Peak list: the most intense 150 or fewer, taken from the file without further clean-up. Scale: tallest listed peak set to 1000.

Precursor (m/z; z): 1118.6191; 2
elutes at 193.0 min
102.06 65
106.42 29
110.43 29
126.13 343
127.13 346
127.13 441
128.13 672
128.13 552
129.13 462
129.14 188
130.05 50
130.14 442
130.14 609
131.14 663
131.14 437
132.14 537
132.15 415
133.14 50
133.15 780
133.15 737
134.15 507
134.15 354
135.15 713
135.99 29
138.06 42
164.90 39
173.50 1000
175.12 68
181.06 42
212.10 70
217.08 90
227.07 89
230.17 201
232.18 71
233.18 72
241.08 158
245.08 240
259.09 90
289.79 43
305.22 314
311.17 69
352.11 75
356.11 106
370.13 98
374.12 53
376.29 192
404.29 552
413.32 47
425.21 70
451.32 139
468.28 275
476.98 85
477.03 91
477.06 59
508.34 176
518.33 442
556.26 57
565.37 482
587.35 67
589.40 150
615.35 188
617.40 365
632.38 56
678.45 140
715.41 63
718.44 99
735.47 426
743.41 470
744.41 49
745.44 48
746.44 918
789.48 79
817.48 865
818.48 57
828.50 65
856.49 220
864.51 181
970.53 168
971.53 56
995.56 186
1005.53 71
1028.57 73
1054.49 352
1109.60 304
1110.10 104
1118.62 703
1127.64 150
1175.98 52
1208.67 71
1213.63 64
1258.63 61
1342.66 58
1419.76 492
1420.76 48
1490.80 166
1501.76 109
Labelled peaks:
Imm-E 102.06
tag reporter 126.13
tag reporter 127.13
tag reporter 127.13
tag reporter 128.13
tag reporter 128.13
tag reporter 129.13
tag reporter 129.14
tag reporter 130.14
tag reporter 130.14
tag reporter 131.14
tag reporter 131.14
tag reporter 132.14
tag reporter 132.15
tag reporter 133.14
tag reporter 133.15
tag reporter 133.15
tag reporter 134.15
tag reporter 134.15
tag reporter 135.15
int PN 212.10
intact tag 305.22
int PNV 311.17
a1+ 376.29
b1+ 404.29
int PNVN 425.21
y1+ 451.32
y2+ 508.34
b2+ 518.33
y3+ 565.37
a3+ 589.40
b3+ 617.40
y4+ 678.45
y5-NH3+ 718.44
y5+ 735.47
b4+ 746.44
a5+ 789.48
b5+ 817.48
b5+ isotope 818.48
y6+ 864.51
y7+ 995.56
b7+ 1028.57
y8+ 1109.60
parent++ 1118.62
b8+ 1127.64
y9+ 1208.67
y11+ 1419.76
y11+ isotope 1420.76
y12+ 1490.80
b11+ 1501.76
First choice: [+304.2071]-VNVEAPNVNMEGLGGK[+304.2071], probability 0.99
Modifications: a TMTpro tag on the N-terminus and a TMTpro tag on K16; Molecular formula: C84[13C]14H164N22[15N]4O30S; Monoisotopic mass: 2235.2178 Da; Error: +2.6 ppm; Matched intensity: 76%; Bonds covered: 14 of 15; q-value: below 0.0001; Taxon: Mus musculus

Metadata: The biological source of the sample is Mus musculus. Digest: trypsin. Instrument: Orbitrap Fusion, HCD.